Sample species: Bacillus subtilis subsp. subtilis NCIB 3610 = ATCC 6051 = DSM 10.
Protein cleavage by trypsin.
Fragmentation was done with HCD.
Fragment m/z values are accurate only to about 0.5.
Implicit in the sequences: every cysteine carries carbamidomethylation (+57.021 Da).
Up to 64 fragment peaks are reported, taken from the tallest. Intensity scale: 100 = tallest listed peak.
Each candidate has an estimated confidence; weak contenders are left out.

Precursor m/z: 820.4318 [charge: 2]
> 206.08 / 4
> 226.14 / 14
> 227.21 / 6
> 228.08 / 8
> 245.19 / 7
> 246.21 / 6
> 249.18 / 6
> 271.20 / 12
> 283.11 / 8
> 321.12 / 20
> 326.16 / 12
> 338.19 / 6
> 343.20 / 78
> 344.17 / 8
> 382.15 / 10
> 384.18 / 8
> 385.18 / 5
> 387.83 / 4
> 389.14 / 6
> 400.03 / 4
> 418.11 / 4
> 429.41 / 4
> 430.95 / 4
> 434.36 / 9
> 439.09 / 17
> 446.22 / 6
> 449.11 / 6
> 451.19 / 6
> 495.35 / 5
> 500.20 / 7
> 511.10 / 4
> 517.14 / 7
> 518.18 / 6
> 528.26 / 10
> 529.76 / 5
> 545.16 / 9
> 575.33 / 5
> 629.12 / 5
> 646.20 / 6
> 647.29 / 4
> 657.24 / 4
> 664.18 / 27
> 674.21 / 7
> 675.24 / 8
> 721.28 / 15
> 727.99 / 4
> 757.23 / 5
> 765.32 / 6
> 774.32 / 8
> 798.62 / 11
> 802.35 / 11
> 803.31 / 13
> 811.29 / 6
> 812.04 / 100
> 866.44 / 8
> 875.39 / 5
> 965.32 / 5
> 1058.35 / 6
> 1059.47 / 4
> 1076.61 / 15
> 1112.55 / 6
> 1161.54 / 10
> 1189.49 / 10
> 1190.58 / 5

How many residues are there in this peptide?
Residues: 15.

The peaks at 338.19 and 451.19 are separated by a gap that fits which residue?
The gap equals 113.00 and corresponds to leucine or isoleucine (L/I), which has a residue mass of 113.08.

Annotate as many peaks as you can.
228.08 = b2, 321.12 = y2-NH3, 326.16 = b3-NH3, 338.19 = y2, 343.20 = b3, 382.15 = b4-H2O, 400.03 = b4, 451.19 = y3, 500.20 = a5, 511.10 = b5-NH3, 528.26 = b5, 657.24 = b6-H2O, 675.24 = b6, 757.23 = b7-NH3, 765.32 = y7, 774.32 = b7, 866.44 = y8, 875.39 = b8, 1076.61 = b11, 1112.55 = y10, 1161.54 = a12, 1189.49 = b12, 1190.58 = b12 M+1

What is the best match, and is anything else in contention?
RADGQFVTGGSILYR
Posterior probability: 0.99
Could also be: none in contention

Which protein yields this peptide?
Large ribosomal subunit protein bL27 (rpmA, P05657), residues 33 to 47.

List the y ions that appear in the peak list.
y2, y3, y7, y8 and y10.